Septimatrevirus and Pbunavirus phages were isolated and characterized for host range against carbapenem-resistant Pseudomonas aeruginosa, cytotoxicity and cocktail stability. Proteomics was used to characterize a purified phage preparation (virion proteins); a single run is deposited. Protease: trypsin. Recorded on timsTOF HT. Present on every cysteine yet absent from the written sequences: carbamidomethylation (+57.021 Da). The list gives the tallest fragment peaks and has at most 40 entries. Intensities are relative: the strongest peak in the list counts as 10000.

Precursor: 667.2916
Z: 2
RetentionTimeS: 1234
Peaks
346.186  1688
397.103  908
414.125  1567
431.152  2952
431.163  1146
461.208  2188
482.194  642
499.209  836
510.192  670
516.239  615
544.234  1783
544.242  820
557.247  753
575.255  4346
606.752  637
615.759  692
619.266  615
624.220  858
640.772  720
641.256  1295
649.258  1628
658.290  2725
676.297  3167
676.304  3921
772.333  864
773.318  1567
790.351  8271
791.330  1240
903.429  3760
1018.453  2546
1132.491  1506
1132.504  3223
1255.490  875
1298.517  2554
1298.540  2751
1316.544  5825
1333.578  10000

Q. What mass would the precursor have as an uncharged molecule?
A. Take the m/z, subtract 1.00728, multiply what remains by 2, and you get 1332.569 Da.

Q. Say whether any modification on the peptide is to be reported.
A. Negative.

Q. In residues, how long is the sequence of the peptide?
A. It has 12 residues.

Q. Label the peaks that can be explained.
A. 1333.58 precursor; 790.35 y7; 575.26 y5; 676.30 y6; 903.43 y8; 1132.50 y10; 431.15 b4; 658.29 b6; 1018.45 y9; 461.21 y4; 544.23 b5; 346.19 y3; 414.13 b4-NH3; 773.32 y7-NH3; 641.26 b6-NH3; 772.33 y7-H2O; 557.25 y5-H2O; 516.24 a5

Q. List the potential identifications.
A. SNNDINTNDGNR (almost certain)

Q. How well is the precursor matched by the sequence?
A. Since the calculated m/z is 667.2900, the error works out to +2.4 ppm.

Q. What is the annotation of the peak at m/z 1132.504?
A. Ion y10 is the peak at m/z 1132.504: the last 10 residues (NDINTNDGNR), charge 1+.

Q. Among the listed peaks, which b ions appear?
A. b4, b5 and b6.

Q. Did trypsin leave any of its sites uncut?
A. None present.